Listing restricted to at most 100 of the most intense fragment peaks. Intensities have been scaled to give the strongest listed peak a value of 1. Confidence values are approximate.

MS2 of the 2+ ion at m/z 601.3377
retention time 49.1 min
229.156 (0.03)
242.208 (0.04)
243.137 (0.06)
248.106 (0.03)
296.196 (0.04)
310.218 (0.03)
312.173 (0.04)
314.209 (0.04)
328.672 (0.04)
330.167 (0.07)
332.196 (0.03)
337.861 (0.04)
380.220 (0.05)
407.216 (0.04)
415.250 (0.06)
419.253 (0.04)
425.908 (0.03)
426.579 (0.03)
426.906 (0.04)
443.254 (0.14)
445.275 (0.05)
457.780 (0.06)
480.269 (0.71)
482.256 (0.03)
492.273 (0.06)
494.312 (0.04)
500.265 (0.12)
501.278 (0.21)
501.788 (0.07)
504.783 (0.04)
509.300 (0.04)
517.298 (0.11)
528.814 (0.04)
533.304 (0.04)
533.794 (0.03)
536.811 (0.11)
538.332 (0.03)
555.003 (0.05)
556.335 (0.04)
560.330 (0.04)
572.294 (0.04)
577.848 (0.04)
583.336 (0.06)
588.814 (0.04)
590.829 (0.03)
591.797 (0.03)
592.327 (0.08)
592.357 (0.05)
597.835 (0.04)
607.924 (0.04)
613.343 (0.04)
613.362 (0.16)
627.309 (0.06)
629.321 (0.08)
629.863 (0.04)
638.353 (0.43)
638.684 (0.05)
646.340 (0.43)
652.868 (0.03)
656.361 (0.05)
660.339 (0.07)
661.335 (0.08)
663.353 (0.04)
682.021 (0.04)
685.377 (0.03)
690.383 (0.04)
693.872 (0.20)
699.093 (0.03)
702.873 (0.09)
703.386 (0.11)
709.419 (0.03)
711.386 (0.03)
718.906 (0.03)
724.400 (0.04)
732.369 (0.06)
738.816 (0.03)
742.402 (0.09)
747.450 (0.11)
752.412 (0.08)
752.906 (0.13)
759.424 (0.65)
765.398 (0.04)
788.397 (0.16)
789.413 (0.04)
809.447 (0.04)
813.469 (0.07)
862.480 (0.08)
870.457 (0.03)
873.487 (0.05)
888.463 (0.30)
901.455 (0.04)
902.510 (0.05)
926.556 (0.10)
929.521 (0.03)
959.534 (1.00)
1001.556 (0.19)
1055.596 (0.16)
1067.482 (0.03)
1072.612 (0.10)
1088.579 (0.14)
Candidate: LSLEIEKLEQ
Conf.: 0.99
Modifications: none | Theoretical neutral mass: 1200.6602 Da | Precursor error: +0.6 ppm | Protein match: Sushi domain-containing protein (G3N0S9) | Protein positions: 175-184 | Taxon: Bos taurus | Peptide ends: one end was not made by the enzyme
Annotated peaks:
b3-H2O: 296.196
b3: 314.209
int. SLE: 330.167
y6 2+: 380.220
b4: 443.254
y8-H2O 2+: 492.273
y4-NH3: 500.265
y8 2+: 501.278
y4: 517.298
b5-H2O: 538.332
b5: 556.335
parent-H2O 2+: 592.327
y5-NH3: 629.321
y5: 646.340
b6: 685.377
y6-NH3: 742.402
y6: 759.424
b7: 813.469
y7-H2O: 870.457
y7: 888.463
b8: 926.556
y8: 1001.556
b9: 1055.596
y9: 1088.579

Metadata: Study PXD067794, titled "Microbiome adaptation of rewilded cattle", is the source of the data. The sample derives from Bos taurus. The peptides result from digestion with trypsin. Note that the instrument was timsTOF Pro.